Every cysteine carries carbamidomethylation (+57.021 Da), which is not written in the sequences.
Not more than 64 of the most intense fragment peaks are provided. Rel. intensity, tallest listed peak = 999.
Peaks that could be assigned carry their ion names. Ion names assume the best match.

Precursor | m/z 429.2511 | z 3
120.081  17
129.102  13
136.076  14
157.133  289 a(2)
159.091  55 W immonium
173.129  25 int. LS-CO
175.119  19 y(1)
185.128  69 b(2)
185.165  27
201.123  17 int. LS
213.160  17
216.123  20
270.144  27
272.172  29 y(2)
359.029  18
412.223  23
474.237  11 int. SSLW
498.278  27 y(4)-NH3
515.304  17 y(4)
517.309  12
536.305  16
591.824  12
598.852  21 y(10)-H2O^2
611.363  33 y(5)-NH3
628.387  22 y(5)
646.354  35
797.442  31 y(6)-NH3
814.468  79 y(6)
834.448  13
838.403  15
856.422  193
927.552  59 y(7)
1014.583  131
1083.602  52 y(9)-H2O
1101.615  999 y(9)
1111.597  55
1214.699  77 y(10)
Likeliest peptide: ALSSLWLSRPR 0.99
Mods: none
Calculated monoisotopic mass: 1284.7303 Da
Precursor mass error: +0.9 ppm
Share of listed intensity explained: 75%
Cleavages seen: 8 of 10
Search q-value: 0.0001
Residues the ladder does not order: S8-R9

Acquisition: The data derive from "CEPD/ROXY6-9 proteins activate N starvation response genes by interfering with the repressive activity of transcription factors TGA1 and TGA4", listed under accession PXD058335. Sample from Arabidopsis thaliana. Recorded for this sample: strain: Col-0; material: root; treatment: biotin 150 µM, 1 h; extract: streptavidin pull-down of biotinylated proteins. The enzyme used for digestion was trypsin. Note that the instrument was Q Exactive HF. Fragments with a clear isotope pattern were recalculated as singly charged ions.